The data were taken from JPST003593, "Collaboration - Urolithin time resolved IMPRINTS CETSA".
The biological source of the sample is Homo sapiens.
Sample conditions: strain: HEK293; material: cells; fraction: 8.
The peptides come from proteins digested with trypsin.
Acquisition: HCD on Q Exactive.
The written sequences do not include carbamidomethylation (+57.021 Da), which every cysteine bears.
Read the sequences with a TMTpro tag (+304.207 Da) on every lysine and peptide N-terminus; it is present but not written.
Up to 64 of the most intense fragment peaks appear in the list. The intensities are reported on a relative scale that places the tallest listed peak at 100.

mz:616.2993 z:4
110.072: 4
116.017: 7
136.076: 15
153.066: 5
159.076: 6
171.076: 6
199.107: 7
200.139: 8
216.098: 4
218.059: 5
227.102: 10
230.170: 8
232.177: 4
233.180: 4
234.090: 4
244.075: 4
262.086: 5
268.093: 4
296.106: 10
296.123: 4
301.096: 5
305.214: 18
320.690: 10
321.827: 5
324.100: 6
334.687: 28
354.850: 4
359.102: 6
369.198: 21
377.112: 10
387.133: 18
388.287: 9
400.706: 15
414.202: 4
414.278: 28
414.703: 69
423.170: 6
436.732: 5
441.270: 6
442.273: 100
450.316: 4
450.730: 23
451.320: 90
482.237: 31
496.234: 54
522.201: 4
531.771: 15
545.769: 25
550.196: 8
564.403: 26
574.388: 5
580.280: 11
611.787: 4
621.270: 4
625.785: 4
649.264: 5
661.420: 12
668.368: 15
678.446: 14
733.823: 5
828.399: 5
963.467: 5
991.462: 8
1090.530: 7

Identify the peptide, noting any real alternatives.
HPECYVCTDCGTNLK
Probability: 99%
Runners-up: none

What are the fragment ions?
110.072 immonium H, 136.076 immonium Y, 159.076 internal GT, 199.107 internal PE-CO, 216.098 internal TN, 218.059 internal CG, 227.102 internal PE, 234.090 internal CT-CO, 244.075 internal CT-H2O, 262.086 internal CT, 296.106 internal CY-CO, 305.214 tag ion, 324.100 internal CY, 334.687 b3++, 359.102 internal CTD-H2O, 377.112 internal CTD, 387.133 internal PEC, 414.278 a1+, 414.703 b4++, 423.170 internal CYV, 442.273 b1+, 451.320 y1+, 496.234 b5++, 545.769 b6++, 550.196 internal PECY, 564.403 y2+, 625.785 b7++, 649.264 internal PECYV, 661.420 y3-NH3+, 668.368 b3+, 678.446 y3+, 733.823 b9++, 828.399 b4+, 963.467 a5+, 991.462 b5+, 1090.530 b6+

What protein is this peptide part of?
PDZ and LIM domain protein 1 (PDLIM1, O00151), residues 280 to 294.